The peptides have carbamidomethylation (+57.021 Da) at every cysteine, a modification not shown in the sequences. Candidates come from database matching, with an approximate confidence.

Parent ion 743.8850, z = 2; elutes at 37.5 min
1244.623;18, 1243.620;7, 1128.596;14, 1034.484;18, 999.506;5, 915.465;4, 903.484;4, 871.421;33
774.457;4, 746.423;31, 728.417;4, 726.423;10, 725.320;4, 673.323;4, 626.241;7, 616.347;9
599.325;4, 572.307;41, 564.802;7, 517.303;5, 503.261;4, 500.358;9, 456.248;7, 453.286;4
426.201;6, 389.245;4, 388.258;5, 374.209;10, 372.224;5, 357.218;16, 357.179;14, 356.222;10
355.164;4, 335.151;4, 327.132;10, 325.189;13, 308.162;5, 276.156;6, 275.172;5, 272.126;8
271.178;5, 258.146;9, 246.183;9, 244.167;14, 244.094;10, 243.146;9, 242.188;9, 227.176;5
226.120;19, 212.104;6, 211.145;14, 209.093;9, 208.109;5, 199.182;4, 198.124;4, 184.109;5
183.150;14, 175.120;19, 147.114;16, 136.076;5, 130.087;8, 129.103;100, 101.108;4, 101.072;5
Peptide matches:
  KNPIYPSDPNDVK 99%
Modifications: none
Formula: C66H103N17O22
Error: +6.1 ppm
Explained intensity: 51%
From protein: NADH-ubiquinone oxidoreductase (CAALFM_CR02620CA, Q5A222)
Measured neutral mass: 1485.755 Da
Stretches of unproven order: K1-N2, P3-I4, P6-D8, P9-D11
Peak labels: a1 101.108, y1-H2O 129.103, y1-NH3 130.087, immonium Y 136.076, y1 147.114, b2-NH3 226.120, b2 243.146, y2 246.183, internal NPI 325.189, internal DPN 327.132, internal PIY 374.209, internal PNDV 426.201, b4 453.286, y5 572.307, b5-NH3 599.325, b5 616.347, internal PSDPND 626.241, internal PIYPSD 673.323, y8 871.421, b8 915.465, y9 1034.484, y11 1244.623
Likely also present: LKDPQESAQVIEK, 2+, precursor 742.90. Ions: b2 242.188, y2 276.156, b3 357.218, y3 389.245, y8 903.484, y10 1128.596, y11 1243.620

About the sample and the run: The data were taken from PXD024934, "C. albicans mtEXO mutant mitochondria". The origin of the sample is Candida albicans. Recorded for this sample: material: isolated mitochondria; extract: FASP trypsin digest. Proteins were cut into peptides with trypsin. These are HCD spectra acquired on LTQ Orbitrap Elite.